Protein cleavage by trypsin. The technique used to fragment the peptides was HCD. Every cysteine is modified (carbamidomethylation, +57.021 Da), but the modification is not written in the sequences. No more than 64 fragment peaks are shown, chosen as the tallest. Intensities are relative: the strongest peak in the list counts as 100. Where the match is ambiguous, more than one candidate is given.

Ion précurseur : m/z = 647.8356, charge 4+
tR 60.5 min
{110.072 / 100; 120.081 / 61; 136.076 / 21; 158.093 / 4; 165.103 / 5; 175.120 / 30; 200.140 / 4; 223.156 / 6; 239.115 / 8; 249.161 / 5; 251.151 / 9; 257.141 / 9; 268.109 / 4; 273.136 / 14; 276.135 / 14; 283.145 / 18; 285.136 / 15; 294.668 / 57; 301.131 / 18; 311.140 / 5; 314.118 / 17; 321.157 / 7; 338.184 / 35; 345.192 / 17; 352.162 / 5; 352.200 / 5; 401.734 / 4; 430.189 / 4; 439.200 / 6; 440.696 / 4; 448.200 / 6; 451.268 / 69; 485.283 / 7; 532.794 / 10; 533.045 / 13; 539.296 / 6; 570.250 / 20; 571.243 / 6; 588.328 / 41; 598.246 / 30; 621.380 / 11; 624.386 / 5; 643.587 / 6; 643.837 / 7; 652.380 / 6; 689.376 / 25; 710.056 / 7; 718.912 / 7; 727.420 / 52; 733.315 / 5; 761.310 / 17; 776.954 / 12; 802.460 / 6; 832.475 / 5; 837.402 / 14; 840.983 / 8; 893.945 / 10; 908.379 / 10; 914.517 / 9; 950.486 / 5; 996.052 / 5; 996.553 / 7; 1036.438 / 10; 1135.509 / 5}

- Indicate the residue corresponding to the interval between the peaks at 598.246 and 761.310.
  The step is 163.064; tyrosine (Y) has residue mass 163.063 and matches it.

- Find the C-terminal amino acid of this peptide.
  R (arginine).

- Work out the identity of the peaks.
  H immonium (110.072), F immonium (120.081), Y immonium (136.076), y1-NH3 (158.093), y1 (175.120), int HL-CO (223.156), int TH (239.115), int HL (251.151), int FH-CO (257.141), int HY-CO (273.136), int FQ (276.135), int YF-CO (283.145), int FH (285.136), y4++ (294.668), int HY (301.131), int YF (311.140), b3 (314.118), y2-NH3 (321.157), y2 (338.184), y5++ (345.192), int LTH (352.200), y6++ (401.734), int YFQ (439.200), int FHY (448.200), y3 (451.268), y12+++ (485.283), int PDRLG (539.296), a5 (570.250), y4 (588.328), b5 (598.246), y10++ (621.380), prec-NH3++++ (643.587), prec-NH3++++ 13C (643.837), int PDRLGI (652.380), y5 (689.376), y17+++ (710.056), y12-NH3++ (718.912), y12++ (727.420), a6 (733.315), b6 (761.310), y13++ (776.954), y6 (802.460), y14-NH3++ (832.475), b14++ (837.402), y14++ (840.983), b15++ (893.945), b7 (908.379), y15++ (914.517), b16++ (950.486), y16++ (996.052), y16++ 13C (996.553), b8 (1036.438), b9 (1135.509)

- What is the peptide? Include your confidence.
  (-17.03)-QAMFHYFQVPDRLGILTHLYR (confidence 99%)

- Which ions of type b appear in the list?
  b3, b5, b6, b7, b8, b9, b14, b15 and b16.

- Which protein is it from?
  N-acetyl-D-glucosamine kinase (NAGK, Q9UJ70), residues 186 to 206.

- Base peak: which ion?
  For m/z 110.072, the assignment is H immonium: the immonium ion of histidine.